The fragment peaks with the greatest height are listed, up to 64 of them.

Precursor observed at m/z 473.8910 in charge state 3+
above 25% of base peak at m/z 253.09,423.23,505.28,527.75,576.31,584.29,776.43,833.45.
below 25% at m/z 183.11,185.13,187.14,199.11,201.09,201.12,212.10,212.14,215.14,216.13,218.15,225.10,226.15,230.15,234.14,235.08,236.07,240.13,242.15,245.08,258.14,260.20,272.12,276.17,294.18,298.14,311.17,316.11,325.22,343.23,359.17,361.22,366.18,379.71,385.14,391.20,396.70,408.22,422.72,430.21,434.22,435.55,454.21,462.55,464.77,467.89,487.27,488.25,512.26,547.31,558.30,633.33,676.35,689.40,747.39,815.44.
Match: DHLFDFC[Carbamidomethyl]RPGR, very likely, 90%
PTMs: carbamidomethylation on C7
Elemental formula: C62H90N20O17S
Bonds covered: 5 of 10
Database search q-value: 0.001
Species: Chaetomium thermophilum
Order not shown by the fragments: F6-R11
Peak identities: 225.10 = a2+, 235.08 = b2-H2O+, 253.09 = b2+, 366.18 = b3+, 396.70 = y6++, 435.55 = y10+++, 454.21 = y7++, 467.89 = precursor-H2O+++, 527.75 = y8++, 584.29 = y9++
Apparently also in the isolation window: LGSIAPNFK (2+, m/z 473.77): 258.14 = b3+, 294.18 = y2+, 408.22 = y3+, 505.28 = y4+, 576.31 = y5+, 689.40 = y6+, 776.43 = y7+, 833.45 = y8+

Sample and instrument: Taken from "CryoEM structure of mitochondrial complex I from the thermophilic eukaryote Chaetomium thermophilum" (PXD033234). The sample is from Thermochaetoides thermophila. Experimental condition: material: purified mitochondrial complex I. Digestion: trypsin. Instrument: Orbitrap Fusion Lumos; fragmentation: HCD.